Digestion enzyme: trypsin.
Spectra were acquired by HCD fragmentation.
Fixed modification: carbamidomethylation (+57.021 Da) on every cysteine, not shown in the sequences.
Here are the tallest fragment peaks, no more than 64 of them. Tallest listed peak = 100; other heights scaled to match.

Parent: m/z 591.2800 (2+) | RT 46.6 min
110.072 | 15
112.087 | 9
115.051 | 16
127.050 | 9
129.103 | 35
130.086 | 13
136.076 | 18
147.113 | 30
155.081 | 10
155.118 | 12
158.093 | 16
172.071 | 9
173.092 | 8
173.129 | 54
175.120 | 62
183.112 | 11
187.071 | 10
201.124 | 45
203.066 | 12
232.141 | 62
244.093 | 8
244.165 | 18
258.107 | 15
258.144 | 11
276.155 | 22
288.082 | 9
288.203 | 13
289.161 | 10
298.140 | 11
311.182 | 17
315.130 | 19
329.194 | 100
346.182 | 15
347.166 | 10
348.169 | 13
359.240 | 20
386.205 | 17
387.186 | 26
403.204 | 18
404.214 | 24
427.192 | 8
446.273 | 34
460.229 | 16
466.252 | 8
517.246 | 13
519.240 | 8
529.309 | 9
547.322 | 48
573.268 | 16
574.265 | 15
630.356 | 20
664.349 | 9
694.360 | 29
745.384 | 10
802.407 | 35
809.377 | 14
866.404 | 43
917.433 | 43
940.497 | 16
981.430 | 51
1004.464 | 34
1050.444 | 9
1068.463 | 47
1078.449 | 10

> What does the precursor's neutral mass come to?
Result 1180.545 Da; calc: (m/z − 1.00728) × 2.

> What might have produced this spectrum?
LSDGDM[Oxidation]TSALR [almost certain]

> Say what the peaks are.
175.120 = y1+, 288.203 = y2+, 359.240 = y3+, 446.273 = y4+, 547.322 = y5+, 694.360 = y6+, 809.377 = y7+, 866.404 = y8+, 981.430 = y9+, 1068.463 = y10+, 201.124 = b2+, 158.093 = y1-NH3+, 529.309 = y5-H2O+, 630.356 = y6-CH4SO+, 745.384 = y7-CH4SO+, 802.407 = y8-CH4SO+, 917.433 = y9-CH4SO+, 1004.464 = y10-CH4SO+, 1050.444 = y10-H2O+, 183.112 = b2-H2O+, 298.140 = b3-H2O+, 173.129 = a2+, 288.082 = int DGD, 112.087 = immonium R-NH3

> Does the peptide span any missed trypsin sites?
Zero.

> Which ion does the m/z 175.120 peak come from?
Ion y1+ is the peak at m/z 175.120: the last residue (R), charge 1+.

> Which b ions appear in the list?
b2.

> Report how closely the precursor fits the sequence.
Theory gives m/z 591.2770; the error is then +5.1 ppm.